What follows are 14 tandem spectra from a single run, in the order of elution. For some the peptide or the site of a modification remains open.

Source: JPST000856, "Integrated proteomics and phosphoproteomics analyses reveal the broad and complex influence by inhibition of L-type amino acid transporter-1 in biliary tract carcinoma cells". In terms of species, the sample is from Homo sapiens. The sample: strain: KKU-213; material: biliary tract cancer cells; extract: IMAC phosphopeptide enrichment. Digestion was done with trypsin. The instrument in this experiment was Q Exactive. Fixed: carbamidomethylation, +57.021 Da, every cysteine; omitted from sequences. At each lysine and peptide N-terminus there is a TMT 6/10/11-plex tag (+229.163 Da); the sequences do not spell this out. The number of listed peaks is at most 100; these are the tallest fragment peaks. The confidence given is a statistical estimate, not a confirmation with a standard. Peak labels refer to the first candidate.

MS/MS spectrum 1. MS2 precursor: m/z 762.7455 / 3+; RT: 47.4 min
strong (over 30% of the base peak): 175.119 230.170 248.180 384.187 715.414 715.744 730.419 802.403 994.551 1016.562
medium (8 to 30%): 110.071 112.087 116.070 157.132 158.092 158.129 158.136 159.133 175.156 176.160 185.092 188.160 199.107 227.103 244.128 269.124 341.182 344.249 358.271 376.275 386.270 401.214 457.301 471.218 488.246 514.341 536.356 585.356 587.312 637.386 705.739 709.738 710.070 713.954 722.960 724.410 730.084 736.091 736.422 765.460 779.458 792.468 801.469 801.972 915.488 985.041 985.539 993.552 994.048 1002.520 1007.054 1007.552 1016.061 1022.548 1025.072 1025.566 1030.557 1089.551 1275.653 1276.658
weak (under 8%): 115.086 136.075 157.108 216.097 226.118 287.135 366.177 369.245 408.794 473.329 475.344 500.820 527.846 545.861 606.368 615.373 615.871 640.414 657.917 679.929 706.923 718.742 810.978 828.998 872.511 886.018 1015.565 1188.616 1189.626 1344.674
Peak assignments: y1 (175.119) | whole tag (230.170) | y3-NH3 (384.187) | y7 (802.403) | b4-NH3 (994.551) | y3 (401.214) | y4 (488.246) | b4-H3PO4++ (457.301) | y10 (1089.551) | b1 (386.270) | p-H3PO4+++ (730.084) | y5 (587.312) | y4-NH3 (471.218) | y9 (1002.520) | b11-H3PO4++ 13C (801.972) | R-NH3 immonium (112.087) | b11-H3PO4++ (801.469) | y8 (915.488) | y1-NH3 (158.092) | b8-H3PO4++ (637.386) | y12 13C (1276.658) | y12 (1275.653) | y2-NH3 (287.135) | y13-H3PO4 (1344.674) | y11 13C (1189.626) | y11 (1188.616) | b5-H3PO4++ (500.820) | y1-H2O (157.108)
Suggested sequence: RKTS[+79.9663]SVSSISQVSPER, fairly confident, 90%; alternatively RKT[+79.9663]SSVSSISQVSPER, doubtful, 5%
The doubt is over which residue is modified.
Mass error: +0.0 ppm

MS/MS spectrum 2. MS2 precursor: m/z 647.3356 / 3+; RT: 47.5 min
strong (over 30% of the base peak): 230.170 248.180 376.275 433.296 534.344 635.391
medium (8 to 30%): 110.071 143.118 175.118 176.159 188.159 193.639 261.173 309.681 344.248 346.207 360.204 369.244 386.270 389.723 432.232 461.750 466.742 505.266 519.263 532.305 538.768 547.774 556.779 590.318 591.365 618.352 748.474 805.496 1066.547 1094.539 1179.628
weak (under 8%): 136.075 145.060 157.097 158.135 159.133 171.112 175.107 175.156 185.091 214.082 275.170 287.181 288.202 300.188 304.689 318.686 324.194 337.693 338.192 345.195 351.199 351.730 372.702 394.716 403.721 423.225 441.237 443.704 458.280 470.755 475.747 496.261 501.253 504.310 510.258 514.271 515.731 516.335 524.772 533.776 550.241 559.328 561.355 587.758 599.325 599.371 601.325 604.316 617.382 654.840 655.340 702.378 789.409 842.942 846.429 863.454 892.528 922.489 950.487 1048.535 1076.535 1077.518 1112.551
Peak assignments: y2 (433.296) | y3 (534.344) | y4 (635.391) | whole tag (230.170) | y1 (376.275) | b9-H3PO4++ (547.774) | b3-H3PO4++ (309.681) | b9-H3PO4 (1094.539) | b1++ (193.639) | b1 (386.270) | b8-H3PO4++ (519.263) | b4-H3PO4++ (360.204) | y6 (805.496) | b2-NH3 (532.305) | b3-H3PO4 (618.352) | y5 (748.474) | int GL-CO (143.118) | b6-H3PO4++ (432.232) | Y immonium (136.075) | b7-H3PO4++ (475.747) | b2++ (275.170) | b5-H3PO4++ (403.721) | b10-H3PO4++ (604.316) | y4-H2O (617.382) | b11-H3PO4++ 13C (655.340) | b11-H3PO4++ (654.840) | y3-H2O (516.335) | b6-H3PO4 (863.454) | int SG (145.060) | b9-H2O++ (587.758) | int GL (171.112) | b5-H2O++ (443.704) | y7 (892.528) | b7-H2O++ (515.731) | b7-H3PO4 (950.487)
Suggested sequence: RYS[+79.9663]TSGSSGLTTGK, fairly confident, 85%; alternatively RYST[+79.9663]SGSSGLTTGK, doubtful, 10%
The doubt is over which residue is modified.
Mass error: +1.6 ppm

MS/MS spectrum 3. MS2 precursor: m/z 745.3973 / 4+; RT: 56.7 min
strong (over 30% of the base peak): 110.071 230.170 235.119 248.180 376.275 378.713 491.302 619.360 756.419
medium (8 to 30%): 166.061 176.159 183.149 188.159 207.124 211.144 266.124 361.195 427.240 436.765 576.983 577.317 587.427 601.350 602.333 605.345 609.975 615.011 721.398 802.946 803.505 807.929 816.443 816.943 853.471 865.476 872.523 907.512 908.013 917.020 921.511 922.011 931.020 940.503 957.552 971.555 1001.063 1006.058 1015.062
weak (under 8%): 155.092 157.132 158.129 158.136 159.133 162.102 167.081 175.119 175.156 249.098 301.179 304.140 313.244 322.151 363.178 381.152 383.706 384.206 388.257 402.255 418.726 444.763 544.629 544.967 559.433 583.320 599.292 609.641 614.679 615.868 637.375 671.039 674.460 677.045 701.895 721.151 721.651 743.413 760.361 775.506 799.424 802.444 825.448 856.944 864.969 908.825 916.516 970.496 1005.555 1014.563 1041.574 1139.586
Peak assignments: y3 (619.360) | whole tag (230.170) | y1 (376.275) | H immonium (110.071) | y2 (491.302) | y4++ (378.713) | int PH (235.119) | y4 (756.419) | b12-H3PO4++ 13C (922.011) | b4-H3PO4 (872.523) | y3-NH3 (602.333) | y5 (853.471) | b10-H3PO4++ 13C (816.943) | int PH-CO (207.124) | y5++ (427.240) | b4-H3PO4++ (436.765) | int PL-CO (183.149) | b12-H3PO4++ (921.511) | b1 (587.427) | b10-H3PO4++ (816.443) | int HQ (266.124) | b11-H3PO4++ 13C (865.476) | b11+++ 13C (609.975) | int PL (211.144) | y3-H2O (601.350) | b3 (803.505) | y6 (940.503) | b11-H3PO4++ (864.969) | b14-H3PO4++ (1014.563) | a3 (775.506) | int SPH-H2O (304.140) | b11+++ (609.641) | int PFRETE (760.361) | b4 (970.496) | b2 (674.460) | int HQD (381.152) | int PHQ (363.178) | b3++ (402.255) | y3-H2O++ (301.179) | y5-NH3++ (418.726) | int SPH (322.151) | a1 (559.433)
Suggested sequence: KSES[+79.9663]PFRETEPLVSPHQDK, confident, 98%
Mass error: +2.8 ppm

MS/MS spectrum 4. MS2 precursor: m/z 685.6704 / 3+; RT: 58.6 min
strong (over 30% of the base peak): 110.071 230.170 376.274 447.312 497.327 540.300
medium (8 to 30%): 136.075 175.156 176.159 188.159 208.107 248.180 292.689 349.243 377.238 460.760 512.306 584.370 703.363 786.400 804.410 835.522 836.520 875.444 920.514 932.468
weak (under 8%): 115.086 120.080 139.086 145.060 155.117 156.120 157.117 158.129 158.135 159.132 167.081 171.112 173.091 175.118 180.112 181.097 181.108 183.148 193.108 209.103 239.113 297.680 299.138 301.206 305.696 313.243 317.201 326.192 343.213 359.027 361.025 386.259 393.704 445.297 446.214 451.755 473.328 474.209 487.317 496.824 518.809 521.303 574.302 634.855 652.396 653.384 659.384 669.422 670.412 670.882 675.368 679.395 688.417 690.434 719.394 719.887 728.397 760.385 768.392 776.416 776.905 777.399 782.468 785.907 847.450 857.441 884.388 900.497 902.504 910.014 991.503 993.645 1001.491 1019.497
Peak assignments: whole tag (230.170) | y2 (447.312) | H immonium (110.071) | y1 (376.274) | b2 (540.300) | b1 (377.238) | b3 (703.363) | Y immonium (136.075) | y3 (584.370) | y3++ (292.689) | b4 (804.410) | b4-H2O (786.400) | b6 (932.468) | b5 (875.444) | a2 (512.306) | a1 (349.243) | a3 (675.368) | a7 (991.503) | int HA (209.103) | b7 (1019.497) | F immonium (120.080) | a4 (776.416) | y5 (782.468) | b5-H2O (857.441) | a5 (847.450) | int TH (239.113) | b7-H2O (1001.491) | int HA-CO (181.108) | y4++ (343.213) | int TA (173.091) | int GS (145.060)
Suggested sequence: FYYTAGSSS[+79.9663]PTHAK, leaning, 75%; alternatively FYYTAGSS[+79.9663]SPTHAK, doubtful, 20%
The doubt is over which residue is modified.

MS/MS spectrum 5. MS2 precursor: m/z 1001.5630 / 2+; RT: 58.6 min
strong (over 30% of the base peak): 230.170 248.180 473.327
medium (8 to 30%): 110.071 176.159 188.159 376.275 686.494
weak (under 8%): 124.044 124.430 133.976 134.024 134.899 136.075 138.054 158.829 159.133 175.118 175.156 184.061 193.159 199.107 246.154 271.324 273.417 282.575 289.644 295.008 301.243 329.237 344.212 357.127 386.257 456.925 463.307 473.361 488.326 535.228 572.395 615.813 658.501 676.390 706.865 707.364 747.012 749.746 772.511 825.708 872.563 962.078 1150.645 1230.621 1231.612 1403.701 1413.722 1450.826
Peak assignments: whole tag (230.170) | y2 (473.327) | y1 (376.275) | b2 (686.494) | y3 (572.395) | a2 (658.501) | b1 (329.237) | b6++ (615.813) | a1 (301.243) | b8-H2O++ 13C (707.364) | b6 (1230.621) | b8-H2O++ (706.865) | b4 (872.563) | y5 (772.511) | Y immonium (136.075)
Suggested sequence: VKGEY[+79.9663]DVTVPK, confident, 99%
Mass error: -2.1 ppm

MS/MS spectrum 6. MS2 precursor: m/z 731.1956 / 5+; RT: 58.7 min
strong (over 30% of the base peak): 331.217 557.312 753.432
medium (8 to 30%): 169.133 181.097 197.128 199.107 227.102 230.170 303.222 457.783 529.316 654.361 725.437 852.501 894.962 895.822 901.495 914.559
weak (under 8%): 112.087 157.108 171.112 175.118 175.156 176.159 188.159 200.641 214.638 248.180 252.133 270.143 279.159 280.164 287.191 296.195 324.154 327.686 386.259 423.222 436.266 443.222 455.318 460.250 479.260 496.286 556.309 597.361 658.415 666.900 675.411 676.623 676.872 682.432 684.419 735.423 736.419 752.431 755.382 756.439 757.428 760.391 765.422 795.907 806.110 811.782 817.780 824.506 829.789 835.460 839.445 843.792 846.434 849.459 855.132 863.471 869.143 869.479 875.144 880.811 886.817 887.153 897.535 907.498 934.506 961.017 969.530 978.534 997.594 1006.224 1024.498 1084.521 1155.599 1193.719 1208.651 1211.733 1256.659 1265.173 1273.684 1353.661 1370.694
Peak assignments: b3 (557.312) | b5 (753.432) | b1 (331.217) | a5 (725.437) | y6++ (457.783) | y6 (914.559) | whole tag (230.170) | int PV-CO (169.133) | int PT-H2O (181.097) | int PV (197.128) | int PE (227.102) | b6 (852.501) | int PT (199.107) | a1 (303.222) | a3 (529.316) | b4 (654.361) | y4 (460.250) | y1 (175.118) | int PTA-H2O (252.133) | y16-H3PO4++ (969.530) | y9-H3PO4 (1193.719) | y10-H3PO4++ (675.411) | int PT-CO (171.112) | a6 (824.506) | int PEP (324.154) | int PEPV (423.222) | y9-H3PO4++ (597.361) | int PK (455.318) | R-NH3 immonium (112.087) | y9-H2O (1273.684) | b5-H2O (735.423) | int PTA (270.143) | int PVV (296.195) | y7-H3PO4 (997.594) | y6-NH3 (897.535) | int PELR (496.286) | y4-NH3 (443.222) | y1-H2O (157.108)
Suggested sequence: TPEPVVPTAPELRPSTSTDRPVT[+79.9663]PKPTSR, fairly confident, 85%; alternatively anything else, doubtful, 15%
Mass error: -0.6 ppm

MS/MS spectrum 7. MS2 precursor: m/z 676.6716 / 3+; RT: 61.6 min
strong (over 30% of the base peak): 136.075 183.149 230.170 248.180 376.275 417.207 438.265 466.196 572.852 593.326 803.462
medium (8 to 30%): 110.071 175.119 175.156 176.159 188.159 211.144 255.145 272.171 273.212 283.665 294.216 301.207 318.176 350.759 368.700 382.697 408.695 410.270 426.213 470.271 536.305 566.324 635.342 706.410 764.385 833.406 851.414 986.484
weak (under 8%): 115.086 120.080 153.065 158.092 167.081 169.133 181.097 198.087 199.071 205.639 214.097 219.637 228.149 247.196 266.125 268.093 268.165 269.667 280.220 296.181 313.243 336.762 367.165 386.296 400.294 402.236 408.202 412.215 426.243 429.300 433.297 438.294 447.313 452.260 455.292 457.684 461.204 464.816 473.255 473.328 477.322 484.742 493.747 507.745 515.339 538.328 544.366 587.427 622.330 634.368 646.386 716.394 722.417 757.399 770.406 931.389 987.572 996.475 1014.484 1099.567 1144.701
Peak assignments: whole tag (230.170) | y3 (593.326) | b2 (438.265) | y5 (803.462) | int LP-CO (183.149) | y1 (376.275) | b6-H2O++ (466.196) | Y immonium (136.075) | b4-H3PO4++ (318.176) | y4 (706.410) | H immonium (110.071) | b5-H3PO4++ (382.697) | b3 (566.324) | b1 (301.207) | b6-H3PO4++ (426.213) | b3++ (283.665) | y2 (536.305) | a2 (410.270) | b6-H3PO4 (851.414) | int LP (211.144) | a1 (273.212) | b5-H3PO4 (764.385) | b4-H3PO4 (635.342) | b6-H2O (931.389) | b7-H3PO4 (1014.484) | b4++ (367.165) | int PIG (268.165) | b7-H3PO4++ (507.745) | y5++ (402.236) | b2++ (219.637) | int HQ (266.125) | a3 (538.328)
Suggested sequence: AHQS[+79.9663]ESYLPIGCK, confident, 99%
Mass error: -1.2 ppm

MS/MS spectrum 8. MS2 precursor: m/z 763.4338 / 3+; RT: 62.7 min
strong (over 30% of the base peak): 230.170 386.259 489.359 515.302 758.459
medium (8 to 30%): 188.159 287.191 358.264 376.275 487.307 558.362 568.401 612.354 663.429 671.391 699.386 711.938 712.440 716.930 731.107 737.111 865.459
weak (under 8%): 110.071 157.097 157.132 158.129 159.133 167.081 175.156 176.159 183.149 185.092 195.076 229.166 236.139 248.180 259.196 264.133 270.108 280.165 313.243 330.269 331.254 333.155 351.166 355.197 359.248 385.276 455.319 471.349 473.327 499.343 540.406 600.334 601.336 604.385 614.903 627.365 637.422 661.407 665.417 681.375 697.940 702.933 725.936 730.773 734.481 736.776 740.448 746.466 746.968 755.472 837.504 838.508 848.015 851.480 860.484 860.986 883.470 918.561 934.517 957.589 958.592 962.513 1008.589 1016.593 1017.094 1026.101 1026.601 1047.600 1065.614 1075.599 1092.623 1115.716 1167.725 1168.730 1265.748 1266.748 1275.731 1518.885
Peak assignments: whole tag (230.170) | y5 (758.459) | b3 (515.302) | y2 (489.359) | b2 (386.259) | b5 (699.386) | a2 (358.264) | b1 (287.191) | y1 (376.275) | a3 (487.307) | b7-H3PO4 (865.459) | p-H3PO4+++ 13C (731.107) | y8++ (663.429) | a5 (671.391) | y6++ (558.362) | int PIK (568.401) | b10-H3PO4++ (716.930) | b4 (612.354) | b5-H2O (681.375) | int PS-H2O (167.081) | y4 (661.407) | p-H3PO4+++ (730.773) | y12-H3PO4++ (838.508) | int KPGD (627.365) | int PIKPGD (837.504) | y3 (604.385) | a1 (259.196) | b13-H3PO4++ (851.480) | y6 (1115.716) | int PGD (270.108) | b9-H3PO4 (1075.599) | y10-H3PO4++ 13C (746.968) | y10-H3PO4++ (746.466) | y5-H2O (740.448) | int PS-CO (157.097) | int PS (185.092) | b8-H3PO4 (962.513) | y9-H3PO4++ (697.940) | y2-H2O (471.349) | int KP (455.319) | y7++ (614.903) | y1-NH3 (359.248)
Suggested sequence: GVEPSPS[+79.9663]PIKPGDIK, confident, 99%
Mass error: -0.1 ppm

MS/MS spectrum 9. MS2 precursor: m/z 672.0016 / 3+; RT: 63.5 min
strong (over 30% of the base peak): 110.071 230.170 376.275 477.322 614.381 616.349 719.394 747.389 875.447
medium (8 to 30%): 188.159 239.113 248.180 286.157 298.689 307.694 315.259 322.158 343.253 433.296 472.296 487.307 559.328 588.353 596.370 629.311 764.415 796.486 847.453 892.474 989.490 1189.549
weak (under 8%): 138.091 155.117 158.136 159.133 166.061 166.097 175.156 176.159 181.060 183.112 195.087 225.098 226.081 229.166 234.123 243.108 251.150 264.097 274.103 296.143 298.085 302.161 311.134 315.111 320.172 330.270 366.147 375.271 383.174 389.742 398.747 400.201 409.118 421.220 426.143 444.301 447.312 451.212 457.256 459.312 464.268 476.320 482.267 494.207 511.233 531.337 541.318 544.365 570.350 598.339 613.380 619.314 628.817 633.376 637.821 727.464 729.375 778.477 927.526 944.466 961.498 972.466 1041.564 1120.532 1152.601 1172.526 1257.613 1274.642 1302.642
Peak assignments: y2 (477.322) | b4 (616.349) | whole tag (230.170) | H immonium (110.071) | y1 (376.275) | b5 (747.389) | y3 (614.381) | b6 (875.447) | a5 (719.394) | y3-H2O++ (298.689) | b2 (472.296) | b7 (989.490) | b3 (559.328) | b1 (343.253) | y3-H2O (596.370) | y3++ (307.694) | a1 (315.259) | a6 (847.453) | y5-H3PO4 (796.486) | b9-H3PO4 (1189.549) | int HT (239.113) | a4 (588.353) | y6-H3PO4 (927.526) | a2 (444.301) | b4-H2O (598.339) | a7 (961.498) | y2-H2O (459.312) | y4 (727.464) | y7-H3PO4 (1041.564) | int IH (251.150) | b7-NH3 (972.466) | a3 (531.337) | y5-H3PO4++ (398.747) | b8 (1120.532) | int QN (243.108) | b10-H3PO4 (1302.642) | b3-H2O (541.318) | y6-H3PO4++ (464.268) | b5-H2O (729.375) | int ESG (274.103)
Suggested sequence: LESGMQNMS[+79.9663]IHTK, confident, 99%
Mass error: -0.0 ppm

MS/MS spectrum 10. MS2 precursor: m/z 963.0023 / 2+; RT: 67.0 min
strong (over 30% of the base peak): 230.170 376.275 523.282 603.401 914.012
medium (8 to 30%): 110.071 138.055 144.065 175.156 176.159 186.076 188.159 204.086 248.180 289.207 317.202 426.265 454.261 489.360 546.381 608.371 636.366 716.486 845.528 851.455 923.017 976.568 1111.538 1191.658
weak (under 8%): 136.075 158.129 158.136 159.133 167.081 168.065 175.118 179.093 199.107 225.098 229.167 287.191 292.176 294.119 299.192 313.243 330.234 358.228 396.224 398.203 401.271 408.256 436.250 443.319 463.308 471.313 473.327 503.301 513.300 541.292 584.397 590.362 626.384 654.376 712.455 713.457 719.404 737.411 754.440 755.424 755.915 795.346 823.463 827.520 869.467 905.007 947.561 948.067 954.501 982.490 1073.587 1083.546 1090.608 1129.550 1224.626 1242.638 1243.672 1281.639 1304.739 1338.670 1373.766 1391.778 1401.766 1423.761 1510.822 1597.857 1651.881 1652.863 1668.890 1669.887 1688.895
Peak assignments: whole tag (230.170) | y4 (603.401) | y1 (376.275) | b3-H3PO4 (523.282) | p-H3PO4++ (914.012) | b1 (317.202) | y5 (716.486) | b2 (454.261) | a2 (426.265) | H immonium (110.071) | y9 (1191.658) | b4-H3PO4 (636.366) | b8-H3PO4 (1111.538) | y3 (546.381) | a1 (289.207) | y6 (845.528) | b6-H3PO4 (851.455) | y7 (976.568) | y2 (489.360) | y11-H3PO4 (1373.766) | y8 (1090.608) | b7-H3PO4 (982.490) | b5-H3PO4 (737.411) | b2-H2O (436.250) | y10 (1304.739) | b9-H3PO4 (1224.626) | y8-NH3 (1073.587) | y12-H3PO4 (1510.822) | y6-H2O (827.520) | y12-H3PO4++ (755.915) | b11-H3PO4 (1338.670) | b10-H3PO4 (1281.639)
Suggested sequence: SHS[+79.9663]ITNMEIGGLK, tentative, 60%; alternatively SHSIT[+79.9663]NMEIGGLK, doubtful, 35%
The doubt is over which residue is modified.

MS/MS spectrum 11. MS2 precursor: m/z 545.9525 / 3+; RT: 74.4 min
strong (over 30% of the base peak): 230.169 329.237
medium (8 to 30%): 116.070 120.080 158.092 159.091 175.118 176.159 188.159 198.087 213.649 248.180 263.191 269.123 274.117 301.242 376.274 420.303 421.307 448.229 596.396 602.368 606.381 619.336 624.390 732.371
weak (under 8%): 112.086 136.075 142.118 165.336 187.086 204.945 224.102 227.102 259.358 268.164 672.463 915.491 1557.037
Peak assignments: b1 (329.237) | whole tag (230.169) | a1 (301.242) | y1 (175.118) | y3 (448.229) | b4 (624.390) | b4-H2O (606.381) | W immonium (159.091) | y6 (732.371) | a4 (596.396) | y1-NH3 (158.092) | R-NH3 immonium (112.086)
Suggested sequence: VPPTVT[+79.9663]NAVSWR, fairly confident, 85%; alternatively anything else, doubtful, 15%
Mass error: -1.7 ppm

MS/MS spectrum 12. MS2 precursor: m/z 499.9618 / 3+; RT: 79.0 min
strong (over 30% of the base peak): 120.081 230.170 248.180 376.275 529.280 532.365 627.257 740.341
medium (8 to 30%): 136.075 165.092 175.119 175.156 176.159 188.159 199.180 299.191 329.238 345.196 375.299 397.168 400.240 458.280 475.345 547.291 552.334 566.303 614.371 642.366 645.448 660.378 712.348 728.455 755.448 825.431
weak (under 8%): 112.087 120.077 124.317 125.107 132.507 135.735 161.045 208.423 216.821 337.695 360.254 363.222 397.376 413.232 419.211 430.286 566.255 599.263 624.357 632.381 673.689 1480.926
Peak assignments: y3 (532.365) | y1 (376.275) | whole tag (230.170) | b4 (740.341) | b3 (627.257) | b3-H3PO4 (529.280) | y2 (475.345) | b4-H3PO4 (642.366) | a4 (712.348) | y4 (645.448) | b2-H3PO4 (400.240) | b5-H3PO4 (755.448) | b1 (397.168) | a3 (599.263)
Suggested sequence: S[+79.9663]TELLLGVK, fairly confident, 95%; alternatively ST[+79.9663]ELLLGVK, doubtful, 5%
The doubt is over which residue is modified.
Mass error: +1.0 ppm

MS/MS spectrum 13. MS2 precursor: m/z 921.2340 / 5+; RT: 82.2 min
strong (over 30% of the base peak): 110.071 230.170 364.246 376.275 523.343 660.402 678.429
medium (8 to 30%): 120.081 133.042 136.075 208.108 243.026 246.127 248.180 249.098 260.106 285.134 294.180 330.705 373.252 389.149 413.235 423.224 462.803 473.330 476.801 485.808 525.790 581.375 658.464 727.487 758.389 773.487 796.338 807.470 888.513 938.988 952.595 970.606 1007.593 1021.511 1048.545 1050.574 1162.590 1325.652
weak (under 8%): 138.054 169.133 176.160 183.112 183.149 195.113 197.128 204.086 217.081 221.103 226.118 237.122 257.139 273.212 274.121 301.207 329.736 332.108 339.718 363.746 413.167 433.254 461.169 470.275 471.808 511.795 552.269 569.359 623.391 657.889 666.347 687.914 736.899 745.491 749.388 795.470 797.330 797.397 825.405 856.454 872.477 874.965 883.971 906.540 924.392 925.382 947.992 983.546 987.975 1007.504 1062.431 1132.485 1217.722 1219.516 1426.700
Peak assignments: H immonium (110.071) | y2 (523.343) | b3-H3PO4++ (364.246) | whole tag (230.170) | y1 (376.275) | y3 (660.402) | b3-H3PO4 (727.487) | b5-H3PO4++ (476.801) | b5++ (525.790) | y4 (773.487) | b5-H3PO4 (952.595) | Y immonium (136.075) | F immonium (120.081) | y3++ (330.705) | y5 (888.513) | int CL-CO (246.127) | y6 (1048.545) | y7 (1162.590) | int CLD (389.149) | int HF (285.134) | int PPVE (423.224) | b2 (658.464) | int PPV (294.180) | C(cam) immonium (133.042) | int VC (260.106) | b5 (1050.574) | b3++ (413.235) | b13-H3PO4++ (938.988) | y8 (1325.652) | b8-H3PO4++ (623.391) | int PQ (226.118) | b1 (301.207) | b2++ (329.736) | int HF-CO (257.139) | b9-H3PO4++ (687.914) | int PV (197.128) | int PV-CO (169.133) | b9++ (736.899) | int DT (217.081) | int DDT (332.108) | y9 (1426.700) | int CL (274.121) | y11+++ (552.269) | b13++ (987.975) | int PP (195.113) | a1 (273.212)
Suggested sequence: AKS[+79.9663]PQPPVEEEDEHFDDTVVCLDTYNCDLHFK, confident, 99%
Mass error: -0.9 ppm

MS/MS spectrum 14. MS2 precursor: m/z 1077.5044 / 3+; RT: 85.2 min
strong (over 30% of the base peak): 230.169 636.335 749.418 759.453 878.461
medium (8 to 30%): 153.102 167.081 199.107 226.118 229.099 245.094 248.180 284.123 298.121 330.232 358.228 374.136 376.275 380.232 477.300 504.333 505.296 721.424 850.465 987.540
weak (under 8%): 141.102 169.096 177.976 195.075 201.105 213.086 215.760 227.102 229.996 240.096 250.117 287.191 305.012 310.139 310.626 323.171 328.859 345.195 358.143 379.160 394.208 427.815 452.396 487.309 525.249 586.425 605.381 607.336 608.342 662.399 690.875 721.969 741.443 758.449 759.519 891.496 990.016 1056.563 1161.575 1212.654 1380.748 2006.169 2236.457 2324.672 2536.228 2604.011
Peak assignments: y5 (759.453) | b6 (878.461) | b4 (636.335) | b5 (749.418) | whole tag (230.169) | b3 (505.296) | y1 (376.275) | int PAG (226.118) | b2 (358.228) | a6 (850.465) | a3 (477.300) | a5 (721.424) | int PEG (284.123) | a2 (330.232) | y5++ (380.232) | y7 (987.540) | y2 (504.333) | int EP-CO (199.107) | int PM (229.099) | b9 (1161.575) | int PM-CO (201.105) | int PA (169.096) | y3 (605.381) | y12-H3PO4++ (690.875) | y10-H3PO4 (1212.654) | y4 (662.399) | y8-H3PO4 (1056.563) | a4 (608.342) | y2-NH3 (487.309) | int PA-CO (141.102) | y5-H2O (741.443) | int PME (358.143) | b1 (287.191) | y12-H3PO4 (1380.748) | int EP (227.102)
Suggested sequence: GAFMLEPEGM[+15.9949]SPMEPAGVS[+79.9663]PMPGTQK, confident, 99%
Mass error: -1.9 ppm